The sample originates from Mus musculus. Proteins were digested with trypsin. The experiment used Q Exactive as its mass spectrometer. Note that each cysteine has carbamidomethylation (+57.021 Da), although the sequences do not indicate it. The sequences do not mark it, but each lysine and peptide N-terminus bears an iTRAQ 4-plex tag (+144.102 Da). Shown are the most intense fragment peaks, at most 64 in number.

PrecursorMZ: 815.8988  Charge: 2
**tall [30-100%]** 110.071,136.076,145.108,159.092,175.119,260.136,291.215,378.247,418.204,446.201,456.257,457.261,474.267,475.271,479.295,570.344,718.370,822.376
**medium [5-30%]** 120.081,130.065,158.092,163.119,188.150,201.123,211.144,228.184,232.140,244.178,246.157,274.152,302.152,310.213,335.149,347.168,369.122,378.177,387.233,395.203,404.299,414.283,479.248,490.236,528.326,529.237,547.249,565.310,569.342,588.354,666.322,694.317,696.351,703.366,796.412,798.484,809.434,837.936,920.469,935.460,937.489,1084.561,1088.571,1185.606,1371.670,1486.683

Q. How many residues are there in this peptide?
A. Number of residues: 13.

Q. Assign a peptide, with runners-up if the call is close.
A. DGETFQLMGLYGR [90%]

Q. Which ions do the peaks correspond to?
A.
175.119 → y1
232.140 → y2
395.203 → y3
565.310 → y5
696.351 → y6
809.434 → y7
937.489 → y8
1084.561 → y9
1185.606 → y10
1371.670 → y12
260.136 → b1
446.201 → b3
547.249 → b4
694.317 → b5
822.376 → b6
935.460 → b7
158.092 → y1-NH3
378.177 → y3-NH3
920.469 → y8-NH3
529.237 → b4-H2O
418.204 → a3
666.322 → a5
302.152 → internal LMG
120.081 → immonium F
136.076 → immonium Y
145.108 → whole tag